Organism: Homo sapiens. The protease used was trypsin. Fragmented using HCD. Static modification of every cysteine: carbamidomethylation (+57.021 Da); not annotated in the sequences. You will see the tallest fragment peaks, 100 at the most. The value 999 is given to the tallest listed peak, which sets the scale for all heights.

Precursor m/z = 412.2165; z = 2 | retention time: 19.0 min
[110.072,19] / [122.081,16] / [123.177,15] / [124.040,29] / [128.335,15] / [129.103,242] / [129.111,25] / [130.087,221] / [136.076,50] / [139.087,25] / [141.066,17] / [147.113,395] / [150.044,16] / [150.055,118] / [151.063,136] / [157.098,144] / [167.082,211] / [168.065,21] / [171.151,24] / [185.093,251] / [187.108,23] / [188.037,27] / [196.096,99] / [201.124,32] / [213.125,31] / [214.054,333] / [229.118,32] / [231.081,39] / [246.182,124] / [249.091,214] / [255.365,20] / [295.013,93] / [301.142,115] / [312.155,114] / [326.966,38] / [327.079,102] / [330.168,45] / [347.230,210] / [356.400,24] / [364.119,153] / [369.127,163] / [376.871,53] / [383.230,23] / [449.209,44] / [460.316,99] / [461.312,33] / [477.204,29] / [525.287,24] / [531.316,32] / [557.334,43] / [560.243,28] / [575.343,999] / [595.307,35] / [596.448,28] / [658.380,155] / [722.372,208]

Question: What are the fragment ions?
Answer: 129.103 [y1-H2O] | 130.087 [y1-NH3] | 147.113 [y1] | 185.093 [b2-CH4SO] | 201.124 [int(TV)] | 229.118 [int(DI)] | 231.081 [b2-H2O] | 246.182 [y2] | 249.091 [b2] | 312.155 [int(DIT-H2O)] | 330.168 [int(DIT)] | 347.230 [y3] | 364.119 [b3] | 449.209 [a4] | 460.316 [y4] | 477.204 [b4] | 557.334 [y5-H2O] | 560.243 [b5-H2O] | 575.343 [y5] | 658.380 [y6-CH4SO] | 722.372 [y6]

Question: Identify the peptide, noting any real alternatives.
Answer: TM[Oxidation]DITVK
Confidence: near certain, 99%
Alternatives: -

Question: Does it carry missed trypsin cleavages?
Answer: The peptide contains none.